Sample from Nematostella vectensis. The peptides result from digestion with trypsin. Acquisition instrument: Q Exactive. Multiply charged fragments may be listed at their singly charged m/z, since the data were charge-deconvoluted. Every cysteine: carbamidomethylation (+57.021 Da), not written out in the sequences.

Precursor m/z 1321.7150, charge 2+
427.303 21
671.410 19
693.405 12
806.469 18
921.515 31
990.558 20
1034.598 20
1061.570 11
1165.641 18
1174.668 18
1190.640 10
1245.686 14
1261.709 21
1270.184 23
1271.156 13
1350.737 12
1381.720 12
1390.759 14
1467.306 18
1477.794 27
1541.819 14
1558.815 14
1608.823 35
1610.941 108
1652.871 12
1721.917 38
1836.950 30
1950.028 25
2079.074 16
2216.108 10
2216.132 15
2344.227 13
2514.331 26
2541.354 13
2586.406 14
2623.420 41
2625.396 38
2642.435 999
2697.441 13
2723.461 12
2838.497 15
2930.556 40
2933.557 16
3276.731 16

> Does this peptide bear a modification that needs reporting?
Nope.

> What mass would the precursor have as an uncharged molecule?
2641.415 Da, found by subtracting 1.00728 from the m/z and multiplying the difference by 2.

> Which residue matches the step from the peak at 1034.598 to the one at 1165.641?
That is a gap of 131.043, so it matches methionine (M) (residue mass 131.040).

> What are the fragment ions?
990.558 [y8]; 1261.709 [y11 +SAI]; 1390.759 [y12 +E]; 1477.794 [y13 +S]; 1608.823 [y14 +M]; 1721.917 [y15 +I]; 1836.950 [y16 +D]; 1950.028 [y17 +L]; 2079.074 [y18 +E]; 2216.132 [y19 +H]; 2344.227 [y20 +K]; 2514.331 [y22 +IG]; 427.303 [b4]; 693.405 [b6 +HE]; 921.515 [b8 +LD]; 1034.598 [b9 +I]; 1165.641 [b10 +M]; 1381.720 [b12 +SE]; 1652.871 [b15 +SAI]; 2642.435 [p]

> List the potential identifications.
{"KIGKHELDIMSESAIAIFEIIER": "very high"}

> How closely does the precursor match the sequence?
Calculation gives m/z 1321.7147, hence an error of +0.2 ppm.